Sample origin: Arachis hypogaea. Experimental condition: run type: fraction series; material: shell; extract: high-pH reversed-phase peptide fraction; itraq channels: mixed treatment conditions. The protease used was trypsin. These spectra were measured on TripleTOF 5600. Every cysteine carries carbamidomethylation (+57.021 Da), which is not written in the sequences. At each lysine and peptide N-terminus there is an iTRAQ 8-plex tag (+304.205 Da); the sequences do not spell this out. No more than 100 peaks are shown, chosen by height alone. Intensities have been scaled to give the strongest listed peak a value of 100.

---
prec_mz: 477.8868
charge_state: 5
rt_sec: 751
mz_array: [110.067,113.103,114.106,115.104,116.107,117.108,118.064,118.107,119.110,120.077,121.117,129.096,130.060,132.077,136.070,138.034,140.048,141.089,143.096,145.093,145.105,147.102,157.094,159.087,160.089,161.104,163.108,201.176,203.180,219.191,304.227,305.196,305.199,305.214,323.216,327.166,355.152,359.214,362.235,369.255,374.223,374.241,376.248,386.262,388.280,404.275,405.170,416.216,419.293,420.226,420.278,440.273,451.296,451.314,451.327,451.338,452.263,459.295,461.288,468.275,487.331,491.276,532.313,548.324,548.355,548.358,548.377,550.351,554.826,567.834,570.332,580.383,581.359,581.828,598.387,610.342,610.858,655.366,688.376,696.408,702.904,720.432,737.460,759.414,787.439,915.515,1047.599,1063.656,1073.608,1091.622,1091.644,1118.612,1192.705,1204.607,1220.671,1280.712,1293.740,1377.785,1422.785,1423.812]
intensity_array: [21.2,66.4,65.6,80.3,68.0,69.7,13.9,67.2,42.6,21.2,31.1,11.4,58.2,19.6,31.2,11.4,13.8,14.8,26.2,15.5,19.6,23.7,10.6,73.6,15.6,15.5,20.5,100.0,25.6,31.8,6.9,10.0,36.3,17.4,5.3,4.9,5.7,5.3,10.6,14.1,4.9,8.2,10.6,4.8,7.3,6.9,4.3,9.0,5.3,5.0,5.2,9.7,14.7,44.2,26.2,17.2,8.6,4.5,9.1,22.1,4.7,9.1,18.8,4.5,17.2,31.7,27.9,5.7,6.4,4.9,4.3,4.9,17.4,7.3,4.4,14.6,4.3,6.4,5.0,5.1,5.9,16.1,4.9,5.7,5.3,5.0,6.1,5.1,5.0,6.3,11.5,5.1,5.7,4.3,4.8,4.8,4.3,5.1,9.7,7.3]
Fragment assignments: y1 +K = 451.314, y2 +P = 548.377, b1 +Y = 468.275, b2 +L = 581.359, b3 +R = 737.460, b6 +PQE = 1091.622, b7²⁺ +A = 581.828, b8²⁺ +G = 610.342, b3-NH3 = 720.432, b6-H2O = 1073.608, a1 = 440.273, cleaved tag = 305.214, tag reporter = 113.103, tag reporter = 114.106, tag reporter = 115.104, tag reporter = 116.107, tag reporter = 117.108, tag reporter = 118.107, tag reporter = 119.110, tag reporter = 121.117
Proposed peptide: YLRPQEAGWKPK - fairly confident
Formula: C90[13C]21H177N28[15N]3O26
Calculated mass: 2384.4097 Da
Precursor mass error: -5.0 ppm
Matched intensity: 39%
Bond coverage: 8 of 11
Measured neutral mass: 2384.398 Da
Stretches of unproven order: P4-E6, W9-K10